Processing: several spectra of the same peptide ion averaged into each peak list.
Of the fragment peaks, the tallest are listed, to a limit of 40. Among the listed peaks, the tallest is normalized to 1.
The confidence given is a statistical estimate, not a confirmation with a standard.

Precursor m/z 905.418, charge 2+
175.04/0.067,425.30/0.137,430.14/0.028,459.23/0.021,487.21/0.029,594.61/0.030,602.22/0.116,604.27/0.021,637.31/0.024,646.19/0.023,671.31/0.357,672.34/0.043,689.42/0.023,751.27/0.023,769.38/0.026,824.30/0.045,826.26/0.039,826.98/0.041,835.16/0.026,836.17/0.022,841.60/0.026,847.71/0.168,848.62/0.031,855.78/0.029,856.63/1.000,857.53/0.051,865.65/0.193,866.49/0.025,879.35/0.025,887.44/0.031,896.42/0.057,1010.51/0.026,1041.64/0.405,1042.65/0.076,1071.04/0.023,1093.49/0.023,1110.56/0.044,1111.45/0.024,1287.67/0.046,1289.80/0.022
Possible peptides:
* SGERGDS[+79.9663]PPPLPDHLR (prob. 99%)
Modified residues: phosphorylation on S7
Matched intensity: 83%
Bond coverage: 8 of 15
Assigned peaks:
175.04/0.067 [y(1)],425.30/0.137 [y(3)],430.14/0.028 [b(4)],459.23/0.021 [a(5)],487.21/0.029 [b(5)],594.61/0.030 [?],602.22/0.116 [b(6)],604.27/0.021 [?],637.31/0.024 [y(5)],646.19/0.023 [?],671.31/0.357 [b(7)-H3PO4],672.34/0.043 [b(7)-H3PO4 M+1],689.42/0.023 [?],751.27/0.023 [b(7)-H2O],769.38/0.026 [?],824.30/0.045 [?],826.26/0.039 [?],826.98/0.041 [?],835.16/0.026 [?],836.17/0.022 [?],841.60/0.026 [?],847.71/0.168 [y(7)],848.62/0.031 [y(7) M+1],855.78/0.029 [?],856.63/1.000 [prec-H3PO4²⁺],857.53/0.051 [?],865.65/0.193 [b(9)-H3PO4],866.49/0.025 [?],879.35/0.025 [?],887.44/0.031 [?],896.42/0.057 [prec-H2O²⁺],1010.51/0.026 [?],1041.64/0.405 [y(9)],1042.65/0.076 [y(9) M+1],1071.04/0.023 [?],1093.49/0.023 [?],1110.56/0.044 [y(10)-H3PO4],1111.45/0.024 [y(10)-H3PO4 M+1],1287.67/0.046 [b(13)-H3PO4],1289.80/0.022 [?]

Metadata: The sample analysed here came from Zea mays. Fragmentation used: HCD. Fragments were measured at unit resolution, so match them within 0.5 m/z.